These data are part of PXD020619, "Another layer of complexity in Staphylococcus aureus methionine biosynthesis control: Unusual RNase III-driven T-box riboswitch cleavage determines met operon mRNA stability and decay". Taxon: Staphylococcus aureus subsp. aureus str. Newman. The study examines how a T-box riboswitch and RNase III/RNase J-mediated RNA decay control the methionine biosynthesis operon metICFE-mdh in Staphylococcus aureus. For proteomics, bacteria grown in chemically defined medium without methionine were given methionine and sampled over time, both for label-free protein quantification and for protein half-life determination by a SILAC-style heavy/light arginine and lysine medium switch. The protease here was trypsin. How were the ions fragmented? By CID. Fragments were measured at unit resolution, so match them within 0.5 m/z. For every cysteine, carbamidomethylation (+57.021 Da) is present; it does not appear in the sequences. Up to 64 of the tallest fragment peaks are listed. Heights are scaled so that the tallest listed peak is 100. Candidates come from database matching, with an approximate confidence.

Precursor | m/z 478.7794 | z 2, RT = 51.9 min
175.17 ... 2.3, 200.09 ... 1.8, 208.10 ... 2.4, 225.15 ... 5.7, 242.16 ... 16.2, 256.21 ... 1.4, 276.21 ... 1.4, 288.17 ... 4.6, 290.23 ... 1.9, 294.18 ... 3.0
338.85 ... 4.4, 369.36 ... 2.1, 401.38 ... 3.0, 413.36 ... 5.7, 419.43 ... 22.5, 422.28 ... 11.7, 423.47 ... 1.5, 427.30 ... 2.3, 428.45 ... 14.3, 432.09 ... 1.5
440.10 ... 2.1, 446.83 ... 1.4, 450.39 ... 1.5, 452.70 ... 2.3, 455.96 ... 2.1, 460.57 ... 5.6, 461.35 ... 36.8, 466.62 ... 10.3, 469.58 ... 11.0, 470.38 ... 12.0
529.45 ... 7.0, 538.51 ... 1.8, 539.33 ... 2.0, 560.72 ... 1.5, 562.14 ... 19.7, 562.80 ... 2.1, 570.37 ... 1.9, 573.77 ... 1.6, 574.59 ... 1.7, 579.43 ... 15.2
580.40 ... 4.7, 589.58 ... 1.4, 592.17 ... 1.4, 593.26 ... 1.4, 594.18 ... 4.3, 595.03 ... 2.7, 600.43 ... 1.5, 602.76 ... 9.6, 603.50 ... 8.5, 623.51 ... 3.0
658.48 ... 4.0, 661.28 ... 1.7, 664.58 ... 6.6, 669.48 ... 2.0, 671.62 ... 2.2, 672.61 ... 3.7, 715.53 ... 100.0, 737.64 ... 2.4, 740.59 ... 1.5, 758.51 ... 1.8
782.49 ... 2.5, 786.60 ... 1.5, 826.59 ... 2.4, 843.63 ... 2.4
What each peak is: 175.17: y1, 288.17: y2, 401.38: y3, 529.45: y4, 658.48: y5, 715.53: y6, 843.63: y7, 422.28: y7(2+), 242.16: b2, 428.45: b4, 669.48: b6, 782.49: b7, 826.59: y7-17, 225.15: b2-17, 539.33: b5-17
Candidates, best first:
1. LQGEQLLR, probability 99%
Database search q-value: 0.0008
Taxon: Staphylococcus aureus
Observed mass: 955.544 Da